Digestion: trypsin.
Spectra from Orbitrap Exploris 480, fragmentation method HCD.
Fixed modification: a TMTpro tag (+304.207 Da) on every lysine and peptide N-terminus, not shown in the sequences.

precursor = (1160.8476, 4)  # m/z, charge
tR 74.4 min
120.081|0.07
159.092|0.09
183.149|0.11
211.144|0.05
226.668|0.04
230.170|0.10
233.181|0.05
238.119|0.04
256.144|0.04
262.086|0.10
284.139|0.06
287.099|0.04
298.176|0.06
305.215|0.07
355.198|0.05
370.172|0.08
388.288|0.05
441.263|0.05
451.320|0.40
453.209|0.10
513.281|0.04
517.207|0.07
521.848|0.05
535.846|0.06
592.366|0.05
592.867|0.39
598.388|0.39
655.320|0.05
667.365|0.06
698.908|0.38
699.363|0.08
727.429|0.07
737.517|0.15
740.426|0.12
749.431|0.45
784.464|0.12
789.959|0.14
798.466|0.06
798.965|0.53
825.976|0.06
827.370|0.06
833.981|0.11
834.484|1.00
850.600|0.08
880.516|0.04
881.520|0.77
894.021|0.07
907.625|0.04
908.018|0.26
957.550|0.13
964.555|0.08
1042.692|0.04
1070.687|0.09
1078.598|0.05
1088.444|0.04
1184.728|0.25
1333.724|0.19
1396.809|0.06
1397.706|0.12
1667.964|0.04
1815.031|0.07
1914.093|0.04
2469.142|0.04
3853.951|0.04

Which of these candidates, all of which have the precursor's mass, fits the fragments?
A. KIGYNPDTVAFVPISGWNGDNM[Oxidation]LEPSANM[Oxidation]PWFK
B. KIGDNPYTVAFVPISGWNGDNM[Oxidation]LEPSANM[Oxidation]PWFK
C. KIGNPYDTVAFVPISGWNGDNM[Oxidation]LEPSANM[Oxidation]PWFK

Option: A; peptide: KIGYNPDTVAFVPISGWNGDNM[Oxidation]LEPSANM[Oxidation]PWFK.

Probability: 0.99
Fragment assignments: Imm-F at 120.081, Imm-W at 159.092, internal PI-28 at 183.149, internal PI at 211.144, internal PW-28 at 256.144, internal NM[Oxidation] at 262.086, internal PW at 284.139, internal NGD at 287.099, internal PIS at 298.176, whole tag at 305.215, internal PISG at 355.198, internal PSAN at 370.172, y_4^2 at 441.263, y_1 at 451.320, internal PSANM[Oxidation] at 517.207, b_4^2 at 535.846, b_5^2 at 592.867, y_2 at 598.388, internal PISGWN at 655.320, y_9-64^2 at 667.365, b_7^2 at 698.908, y_9^2 at 699.363, b_1 at 737.517, b_8-18^2 at 740.426, b_8^2 at 749.431, y_3 at 784.464, b_9-18^2 at 789.959, b_9^2 at 798.965, b_10-17^2 at 825.976, b_10^2 at 834.484, b_2 at 850.600, y_4 at 881.520, b_3 at 907.625, b_11^2 at 908.018, b_12^2 at 957.550, y_5-64 at 964.555, a_4 at 1042.692, b_4 at 1070.687, y_6-64 at 1078.598, b_5 at 1184.728, y_9-64 at 1333.724, b_7 at 1396.809, b_10 at 1667.964, b_11 at 1815.031, b_12 at 1914.093